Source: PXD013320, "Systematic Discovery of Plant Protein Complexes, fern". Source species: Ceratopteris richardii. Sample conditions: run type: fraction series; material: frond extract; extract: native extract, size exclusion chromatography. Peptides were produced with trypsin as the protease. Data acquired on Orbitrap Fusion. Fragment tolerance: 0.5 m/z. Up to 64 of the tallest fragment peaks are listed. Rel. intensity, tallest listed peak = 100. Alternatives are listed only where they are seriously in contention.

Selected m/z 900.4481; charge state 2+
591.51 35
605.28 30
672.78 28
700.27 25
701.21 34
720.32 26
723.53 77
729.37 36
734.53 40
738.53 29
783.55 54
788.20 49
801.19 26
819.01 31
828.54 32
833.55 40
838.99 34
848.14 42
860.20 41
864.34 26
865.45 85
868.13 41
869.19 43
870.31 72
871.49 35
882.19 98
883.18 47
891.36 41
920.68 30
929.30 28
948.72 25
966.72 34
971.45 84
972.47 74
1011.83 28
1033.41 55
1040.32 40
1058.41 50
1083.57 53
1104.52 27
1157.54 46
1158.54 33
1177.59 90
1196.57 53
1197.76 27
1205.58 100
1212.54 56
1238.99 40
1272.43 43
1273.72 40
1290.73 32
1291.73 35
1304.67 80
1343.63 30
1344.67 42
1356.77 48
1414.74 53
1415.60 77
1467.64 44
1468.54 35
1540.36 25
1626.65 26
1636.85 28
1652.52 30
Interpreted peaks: 734.53 = y6; 833.55 = y7; 948.72 = y8; 1177.59 = y10; 1290.73 = y11; 783.55 = y13(2+); 738.53 = b6; 605.28 = b5-H2O; 720.32 = b6-H2O; 1636.85 = b14-NH3; 891.36 = prec-H2O(2+)
Peptide: FSFQIDNDVM[Oxidation]DVLIK
Chance of being right: 99%
Close rivals: n/a
Elemental formula: C81H126N18O26S; Matched intensity: 15%; Source protein: C2 domain-containing protein (KP509_29G061200, A0A8T2R9Z0); Measured neutral mass: 1798.882 Da